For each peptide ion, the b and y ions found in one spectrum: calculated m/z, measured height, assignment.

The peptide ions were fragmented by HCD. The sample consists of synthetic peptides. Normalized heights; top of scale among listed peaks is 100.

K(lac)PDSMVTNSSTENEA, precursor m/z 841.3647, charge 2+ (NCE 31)
219.098 23 y2
298.176 17 b2
333.140 24 y3
413.203 45 b3
462.183 5 y4
500.235 32 b4
516.737 50 b9^2
563.231 12 y5
610.777 3 b11^2
631.276 58 b5
650.263 4 y6
675.298 4 b12^2
730.344 100 b6
732.320 7 b13^2
737.295 2 y7
796.841 50 b14^2
831.392 26 b7
945.435 41 b8
1032.467 19 b9
1051.454 3 y10
1119.499 11 b10
1182.494 3 y11
1220.546 1 b11
1349.589 11 b12

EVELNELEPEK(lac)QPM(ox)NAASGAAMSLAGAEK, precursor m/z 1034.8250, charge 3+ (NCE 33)
147.113 32 y1
229.118 25 b2
276.155 15 y2
347.193 14 y3
358.161 51 b3
404.214 56 y4
439.226 9 y9^2
471.245 11 b4
475.251 56 y5
585.288 17 b5
588.335 25 y6
675.367 40 y7
714.330 34 b6
796.874 51 y17^2
806.408 24 y8
877.445 37 y9
948.482 14 y10
956.457 17 b8
1005.503 52 y11
1049.486 24 b18^2
1074.009 20 y21^2
1092.535 64 y12
1163.573 100 y13
1234.610 27 y14
1348.653 30 y15
1592.741 45 y17

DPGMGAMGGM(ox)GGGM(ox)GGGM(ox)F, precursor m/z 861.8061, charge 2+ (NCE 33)
213.087 59 b2
270.108 100 b3
313.122 70 y2
484.186 58 y5
529.208 76 b6
660.248 45 b7
921.326 39 b10
1092.391 98 b13

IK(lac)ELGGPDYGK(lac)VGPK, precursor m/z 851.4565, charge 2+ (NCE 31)
147.113 56 y1
244.166 9 y2
301.187 30 y3
314.207 69 b2
384.219 2 b7^2
400.255 38 y4
443.250 100 b3
516.772 6 y9^2
556.334 5 b4
600.372 4 y5
613.356 4 b5
657.393 27 y6
670.377 3 b6
794.914 6 y14^2
820.456 31 y7
935.483 1 y8
1032.536 22 y9
1089.557 24 y10
1146.579 68 y11
1259.663 41 y12
1388.706 36 y13
1458.747 1 b13

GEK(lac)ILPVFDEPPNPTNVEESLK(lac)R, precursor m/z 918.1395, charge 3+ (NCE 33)
175.119 14 y1
187.071 4 b2
375.235 5 y2
387.187 82 b3
488.319 3 y3
500.271 34 b4
575.351 13 y4
613.356 11 b5
622.828 9 y10^2
679.849 2 y11^2
704.394 12 y5
710.408 2 b6
728.376 5 y12^2
776.902 100 y13^2
803.412 3 b14^2
809.477 5 b7
833.436 26 y6
932.505 12 y7
960.491 11 b17^2
1046.548 19 y8
1070.531 2 y18^2
1089.534 1 b19^2
1127.073 1 y19^2
1147.595 8 y9
1200.615 3 b10
1244.648 52 y10
1358.691 8 y11
1455.744 29 y12
1552.797 23 y13
1681.839 2 y14
1796.866 1 y15
1943.935 1 y16

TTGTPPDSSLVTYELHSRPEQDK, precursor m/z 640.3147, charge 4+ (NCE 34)
147.113 15 y1
203.103 36 b2
260.124 8 b3
262.140 7 y2
361.172 17 b4
390.198 5 y3
458.225 4 b5
498.746 18 y8^2
534.602 2 y13^3
555.277 23 b6
555.289 23 y9^2
616.294 16 y5
619.810 20 y10^2
670.304 3 b7
701.011 14 y18^3
701.341 44 y11^2
733.362 100 y19^3
751.865 80 y12^2
772.395 8 y6
801.400 51 y13^2
844.368 9 b9
857.942 11 y14^2
859.427 30 y7
901.458 5 y15^2
944.974 13 y16^2
957.452 6 b10
996.486 29 y8
1002.487 13 y17^2
1051.013 31 y18^2
1099.540 7 y19^2
1109.570 13 y9
1238.612 9 y10
1401.676 5 y11
1502.723 7 y12
1601.792 2 y13